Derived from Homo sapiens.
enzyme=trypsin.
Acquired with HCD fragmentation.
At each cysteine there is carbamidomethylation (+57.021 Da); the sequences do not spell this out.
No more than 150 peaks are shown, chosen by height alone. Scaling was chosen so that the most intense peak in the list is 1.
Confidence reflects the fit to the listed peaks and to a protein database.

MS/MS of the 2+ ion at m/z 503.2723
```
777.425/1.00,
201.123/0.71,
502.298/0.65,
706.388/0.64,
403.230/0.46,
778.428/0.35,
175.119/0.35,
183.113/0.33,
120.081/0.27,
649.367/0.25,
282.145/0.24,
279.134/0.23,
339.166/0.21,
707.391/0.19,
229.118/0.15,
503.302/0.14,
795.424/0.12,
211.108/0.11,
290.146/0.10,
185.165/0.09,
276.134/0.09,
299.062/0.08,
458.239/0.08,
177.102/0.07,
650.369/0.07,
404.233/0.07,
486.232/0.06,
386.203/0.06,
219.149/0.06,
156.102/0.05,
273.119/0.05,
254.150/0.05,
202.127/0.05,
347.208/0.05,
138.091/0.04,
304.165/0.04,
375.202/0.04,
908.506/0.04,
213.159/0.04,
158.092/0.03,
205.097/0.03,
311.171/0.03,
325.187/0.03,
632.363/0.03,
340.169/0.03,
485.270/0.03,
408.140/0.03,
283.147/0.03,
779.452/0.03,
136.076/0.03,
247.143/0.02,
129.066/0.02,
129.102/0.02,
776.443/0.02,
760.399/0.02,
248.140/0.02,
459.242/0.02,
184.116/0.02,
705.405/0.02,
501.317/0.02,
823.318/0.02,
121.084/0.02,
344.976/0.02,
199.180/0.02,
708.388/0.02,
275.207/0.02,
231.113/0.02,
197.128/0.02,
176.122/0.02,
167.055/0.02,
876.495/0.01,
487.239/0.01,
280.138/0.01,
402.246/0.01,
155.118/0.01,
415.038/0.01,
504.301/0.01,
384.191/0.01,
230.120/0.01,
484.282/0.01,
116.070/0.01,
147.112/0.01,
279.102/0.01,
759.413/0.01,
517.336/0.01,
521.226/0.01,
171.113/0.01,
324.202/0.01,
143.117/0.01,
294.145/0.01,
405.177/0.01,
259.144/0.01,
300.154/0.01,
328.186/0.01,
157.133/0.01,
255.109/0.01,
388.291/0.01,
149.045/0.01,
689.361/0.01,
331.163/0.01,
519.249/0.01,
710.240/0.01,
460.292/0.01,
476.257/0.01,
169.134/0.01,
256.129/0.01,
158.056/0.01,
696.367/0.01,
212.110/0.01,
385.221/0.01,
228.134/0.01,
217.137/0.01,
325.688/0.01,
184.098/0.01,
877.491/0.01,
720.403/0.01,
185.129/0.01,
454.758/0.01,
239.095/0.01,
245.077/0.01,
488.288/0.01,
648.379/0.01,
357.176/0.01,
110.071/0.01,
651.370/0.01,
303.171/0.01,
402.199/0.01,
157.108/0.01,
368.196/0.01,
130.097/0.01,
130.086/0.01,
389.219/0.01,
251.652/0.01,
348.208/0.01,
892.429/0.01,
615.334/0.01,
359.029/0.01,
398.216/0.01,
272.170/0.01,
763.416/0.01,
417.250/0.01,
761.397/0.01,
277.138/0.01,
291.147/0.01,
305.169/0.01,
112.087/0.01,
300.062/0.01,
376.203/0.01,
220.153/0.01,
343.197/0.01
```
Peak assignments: 112.087 (imm(R-NH3)), 120.081 (imm(F)), 121.084 (imm(F) 13C), 129.066 (AG internal), 143.117 (VA-CO internal), 157.108 (y1-H2O+), 158.092 (y1-NH3+), 171.113 (VA internal), 175.119 (y1+), 176.122 (y1+ 13C), 177.102 (GF-CO internal), 185.165 (VL-CO internal), 201.123 (a2+), 202.127 (a2+ 13C), 205.097 (GF internal), 211.108 (b2-H2O+), 212.110 (b2-H2O+ 13C), 213.159 (VL internal), 219.149 (FV-CO internal), 220.153 (FV-CO internal 13C), 228.134 (VAG internal), 229.118 (b2+), 230.120 (b2+ 13C), 247.143 (FV internal), 251.652 (y4++), 273.119 (y2-NH3+), 276.134 (AGF internal), 277.138 (AGF internal 13C), 282.145 (b3-H2O+), 283.147 (b3-H2O+ 13C), 290.146 (y2+), 291.147 (y2+ 13C), 300.154 (b3+), 304.165 (GFV internal), 305.169 (GFV internal 13C), 325.187 (y5++), 325.688 (y5++ 13C), 328.186 (VLN[Deamidated] internal), 339.166 (b4-H2O+), 340.169 (b4-H2O+ 13C), 357.176 (b4+), 375.202 (VAGF internal), 376.203 (VAGF internal 13C), 385.221 (y3-H2O+), 386.203 (y3-NH3+), 389.219 (y7++), 403.230 (y3+), 404.233 (y3+ 13C), 417.250 (GFVL internal), 485.270 (y4-NH3+), 486.232 (b5-H2O+), 487.239 (b5-H2O+ 13C), 649.367 (y5+), 650.369 (y5+ 13C), 651.370 (y5+ 13C2), 689.361 (y6-NH3+), 706.388 (y6+), 707.391 (y6+ 13C), 708.388 (y6+ 13C2), 760.399 (y7-NH3+), 761.397 (y7-NH3+ 13C), 777.425 (y7+), 778.428 (y7+ 13C), 876.495 (y8+), 877.491 (y8+ 13C)
Peptide: EVAGFVLN[Deamidated]R
Confidence in the match: 99%
Explained intensity: 70%
Neutral mass: 1004.530 Da